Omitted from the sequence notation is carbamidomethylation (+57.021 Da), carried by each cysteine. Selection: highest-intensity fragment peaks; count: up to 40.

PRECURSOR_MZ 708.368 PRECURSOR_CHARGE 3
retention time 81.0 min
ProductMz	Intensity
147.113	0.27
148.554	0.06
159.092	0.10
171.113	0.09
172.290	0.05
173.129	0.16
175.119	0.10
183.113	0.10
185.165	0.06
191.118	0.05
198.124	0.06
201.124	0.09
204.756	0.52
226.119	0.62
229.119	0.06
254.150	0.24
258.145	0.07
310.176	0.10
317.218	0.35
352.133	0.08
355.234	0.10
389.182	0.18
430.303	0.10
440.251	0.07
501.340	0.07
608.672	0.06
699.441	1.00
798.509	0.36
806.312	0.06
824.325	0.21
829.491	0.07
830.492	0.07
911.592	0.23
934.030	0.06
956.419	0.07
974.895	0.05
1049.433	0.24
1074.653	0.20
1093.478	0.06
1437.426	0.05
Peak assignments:
y1+ +K: 147.113
y3+ +GI: 317.218
y4+ +I: 430.303
y5+ +A: 501.340
y7+ +PT: 699.441
y8+ +V: 798.509
y9+ +I: 911.592
y10+ +Y: 1074.653
b3+ +M(ox)GF: 352.133
b8+: 824.325
b10+ +PQ: 1049.433
b8-H2O+: 806.312
internal-IG: 171.113
internal-PQ-CO: 198.124
internal-PQ: 226.119
internal-AIGI: 355.234
internal-PQY: 389.182
internal-PTAIG: 440.251
ID: M(ox)GFAGNTEPQYIVPTAIGIK - 0.99
Formula: C96H151N23O29S
Theoretical neutral mass: 2122.0769 Da
Intensity explained: 66%
Bond coverage: 10 of 19
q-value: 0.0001
Precursor neutral mass: 2122.082 Da

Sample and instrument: The digesting enzyme was trypsin. Mass spectrometer used: Q Exactive.